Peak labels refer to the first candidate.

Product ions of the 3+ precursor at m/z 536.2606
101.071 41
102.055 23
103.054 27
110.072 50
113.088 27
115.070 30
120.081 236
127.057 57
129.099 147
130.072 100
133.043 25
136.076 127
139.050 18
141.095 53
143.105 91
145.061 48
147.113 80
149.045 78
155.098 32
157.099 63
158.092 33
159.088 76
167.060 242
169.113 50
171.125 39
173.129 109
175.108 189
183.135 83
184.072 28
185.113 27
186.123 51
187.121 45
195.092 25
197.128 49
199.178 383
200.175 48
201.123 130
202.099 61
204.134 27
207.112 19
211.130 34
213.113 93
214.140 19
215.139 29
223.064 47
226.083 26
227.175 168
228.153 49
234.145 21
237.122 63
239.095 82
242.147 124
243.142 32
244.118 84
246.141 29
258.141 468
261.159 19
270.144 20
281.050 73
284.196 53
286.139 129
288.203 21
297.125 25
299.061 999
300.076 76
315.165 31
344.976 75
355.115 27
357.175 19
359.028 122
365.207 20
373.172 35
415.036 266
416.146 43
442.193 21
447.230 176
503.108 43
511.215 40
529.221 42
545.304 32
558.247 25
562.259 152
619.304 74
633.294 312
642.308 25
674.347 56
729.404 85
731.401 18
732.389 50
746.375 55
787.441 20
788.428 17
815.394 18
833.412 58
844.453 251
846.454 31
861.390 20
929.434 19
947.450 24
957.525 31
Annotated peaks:
y4 447.230
y5 +D 562.259
y6 +A 633.294
y7 +L 746.375
y8 +S 833.412
y9 +N 947.450
b2 +[Carbamidomethyl]-DI 286.139
b3 +S 373.172
b8 861.390
y1-NH3 158.092
y2-NH3 2+ 115.070
y8-H2O 815.394
y9-H2O 929.434
b4-H2O 442.193
b5-H2O 529.221
b6-H2O 642.308
a1 145.061
a2 258.141
internal SLN 315.165
Possible sequences:
1. [Carbamidomethyl]-DISSSLNSLADSNAR, 65%
2. D[Carbamidomethyl]ISSSLNSLADSNAR, 10%
Localization is not certain.

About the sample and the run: Species of origin: Homo sapiens. Experimental condition: strain: U2OS; material: cells; genotype: stable expression of 3xFlag-tagged C3orf33; treatment: anti-Flag affinity purification; medium: DMEM high glucose with 10% FBS; extract: anti-Flag bead eluate (3xFlag peptide competition). Enzyme: trypsin. The experiment used Q Exactive as its mass spectrometer.